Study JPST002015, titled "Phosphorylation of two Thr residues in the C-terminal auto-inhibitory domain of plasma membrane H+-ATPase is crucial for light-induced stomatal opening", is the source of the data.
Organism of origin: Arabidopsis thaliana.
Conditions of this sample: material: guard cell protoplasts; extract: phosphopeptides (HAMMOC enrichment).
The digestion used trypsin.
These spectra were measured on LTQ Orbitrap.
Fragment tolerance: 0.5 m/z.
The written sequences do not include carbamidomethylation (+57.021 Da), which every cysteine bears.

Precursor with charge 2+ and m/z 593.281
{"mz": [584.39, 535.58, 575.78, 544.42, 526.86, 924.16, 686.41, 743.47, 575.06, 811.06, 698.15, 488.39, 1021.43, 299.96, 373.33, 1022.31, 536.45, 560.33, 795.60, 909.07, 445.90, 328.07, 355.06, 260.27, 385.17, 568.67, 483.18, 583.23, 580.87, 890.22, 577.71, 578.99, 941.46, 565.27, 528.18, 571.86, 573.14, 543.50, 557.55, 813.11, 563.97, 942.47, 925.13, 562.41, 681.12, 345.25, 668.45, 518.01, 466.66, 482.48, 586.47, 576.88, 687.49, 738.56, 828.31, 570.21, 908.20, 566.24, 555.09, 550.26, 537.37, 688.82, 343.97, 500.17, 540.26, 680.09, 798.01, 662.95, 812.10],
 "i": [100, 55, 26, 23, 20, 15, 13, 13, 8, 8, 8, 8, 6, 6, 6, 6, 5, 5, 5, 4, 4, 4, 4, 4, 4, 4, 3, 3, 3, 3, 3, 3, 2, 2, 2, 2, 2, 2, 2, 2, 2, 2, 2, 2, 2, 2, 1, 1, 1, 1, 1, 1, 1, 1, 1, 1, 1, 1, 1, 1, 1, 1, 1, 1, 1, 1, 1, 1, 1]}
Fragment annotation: y2 +LK = 260.27, y3 +I = 373.33, y4 +D = 488.39, y6 +PT = 686.41, y7 +G = 743.47, y8^2 +F = 445.90, b6 = 698.15, b3-98 = 345.25, b4-17 = 483.18, b9-98 = 941.46, b9-18 = 1021.43, precursor-98^2 = 544.42, precursor-18^2 = 584.39, y6 isotope = 687.49, b9-98 isotope = 942.47
Best hit: QS(+79.97)FGPTDILK
Match confidence: 0.99
Monoisotopic mass: 1184.5479 Da | Intensity explained: 45% | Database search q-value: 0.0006 | Order taken from the database: Q1-S2, P5-T6, L9-K10